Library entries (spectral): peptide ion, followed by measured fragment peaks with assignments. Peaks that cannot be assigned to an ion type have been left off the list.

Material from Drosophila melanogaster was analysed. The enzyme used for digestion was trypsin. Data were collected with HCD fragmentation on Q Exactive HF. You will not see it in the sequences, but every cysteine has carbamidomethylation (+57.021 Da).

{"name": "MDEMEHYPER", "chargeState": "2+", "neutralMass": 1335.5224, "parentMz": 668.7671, "mz": [102.055,104.053,110.072,175.119,219.079,245.077,247.074,261.090,267.106,273.135,301.127,304.162,348.122,351.171,358.106,376.116,384.186,398.147,401.214,406.686,415.696,430.169,481.208,505.161,507.157,536.731,545.738,564.277,603.250,636.199,701.335,745.263,773.261,812.375,830.378,908.322,936.322,961.414,1072.465,1073.437,1090.465,1205.491], "intensity": [779,2951,3130,5766,1535,1927,5649,485,410,444,418,291,290,2002,343,6586,965,366,9999,343,383,324,1410,324,475,1891,1844,8261,1965,335,8578,1360,1911,366,4804,485,1225,3632,824,305,2042,1788], "ion": ["Imm-E","Imm-M","Imm-H","y1","a2","int(DE)","b2","int(EM)","int(EH)","int(HY-CO)","int(HY)","y2","a3","y5²⁺","b3-H2O","b3","y3-NH3","int(MEH)","y3","y6-H2O²⁺","y6²⁺","int(EHY)","y7²⁺","int(DEME)","b4","y8-H2O²⁺","y8²⁺","y4","y9²⁺","b5","y5","a6","b6","y6-H2O","y6","a7","b7","y7","y8-H2O","y8-NH3","y8","y9"]}
Confidence: 0.99

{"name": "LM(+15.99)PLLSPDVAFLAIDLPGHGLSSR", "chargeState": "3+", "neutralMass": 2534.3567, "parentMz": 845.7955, "mz": [175.119,183.149,197.127,211.145,213.087,261.126,312.154,324.229,383.194,405.715,411.260,471.265,519.288,643.339,713.362,810.423,923.504,933.001,976.499,1038.530,1138.110,1151.627,1222.655,1335.724,1482.786,1553.834,1864.983], "intensity": [547,4257,497,4265,696,3103,929,1572,547,957,1013,888,1069,501,631,9999,5964,941,569,5178,1071,3006,5893,2893,2980,2498,1042], "ion": ["y1","int(PL-CO)","b2-CH4SO","int(PL)","int(PD)","b2","int(PDV)","int(PLL)","int(PDVA)","y8²⁺","int(PLLS)","b4","y5","int(PDVAFL)","y7","y8","y9","y18²⁺","y19²⁺","y10","y22²⁺","y11","y12","y13","y14","y15","y18"]}
Confidence: 0.99